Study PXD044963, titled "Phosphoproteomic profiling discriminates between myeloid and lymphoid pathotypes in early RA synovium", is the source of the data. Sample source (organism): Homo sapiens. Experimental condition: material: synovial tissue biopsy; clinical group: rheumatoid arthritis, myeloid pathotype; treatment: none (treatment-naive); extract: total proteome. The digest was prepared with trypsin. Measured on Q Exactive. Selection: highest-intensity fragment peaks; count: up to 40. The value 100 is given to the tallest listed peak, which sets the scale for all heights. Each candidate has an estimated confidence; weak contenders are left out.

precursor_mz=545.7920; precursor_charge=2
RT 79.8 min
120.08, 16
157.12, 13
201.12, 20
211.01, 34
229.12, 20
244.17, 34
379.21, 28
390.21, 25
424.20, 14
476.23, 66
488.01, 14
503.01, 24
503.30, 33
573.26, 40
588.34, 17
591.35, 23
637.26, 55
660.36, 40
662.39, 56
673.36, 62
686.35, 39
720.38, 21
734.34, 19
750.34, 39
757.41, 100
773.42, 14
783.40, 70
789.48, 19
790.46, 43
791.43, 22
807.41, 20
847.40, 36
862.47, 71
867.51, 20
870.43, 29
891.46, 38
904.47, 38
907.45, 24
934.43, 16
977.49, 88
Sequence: LDAQ[+0.9840]ASFLPK (0.98)
Elemental formula: C50H79N11O16; Calculated monoisotopic mass: 1089.5706 Da; Matched intensity: 27%; Cleavages seen: 7 of 9; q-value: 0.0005; From protein: Inter-alpha-trypsin inhibitor heavy chain H1 (ITIH1, P19827); Location: 205-214; Measured neutral mass: 1089.569 Da
Peak annotations:
120.08, 16 = imm F
157.12, 13 = n/a
201.12, 20 = a(2)
211.01, 34 = n/a
229.12, 20 = b(2)
244.17, 34 = y(2)
379.21, 28 = n/a
390.21, 25 = n/a
424.20, 14 = n/a
476.23, 66 = n/a
488.01, 14 = n/a
503.01, 24 = n/a
503.30, 33 = n/a
573.26, 40 = n/a
588.34, 17 = n/a
591.35, 23 = y(5)
637.26, 55 = n/a
660.36, 40 = n/a
662.39, 56 = y(6)
673.36, 62 = n/a
686.35, 39 = n/a
720.38, 21 = n/a
734.34, 19 = b(7)
750.34, 39 = n/a
757.41, 100 = n/a
773.42, 14 = y(7)-H2O
783.40, 70 = n/a
789.48, 19 = n/a
790.46, 43 = n/a
791.43, 22 = y(7)
807.41, 20 = n/a
847.40, 36 = n/a
862.47, 71 = y(8)
867.51, 20 = n/a
870.43, 29 = n/a
891.46, 38 = n/a
904.47, 38 = n/a
907.45, 24 = n/a
934.43, 16 = n/a
977.49, 88 = y(9)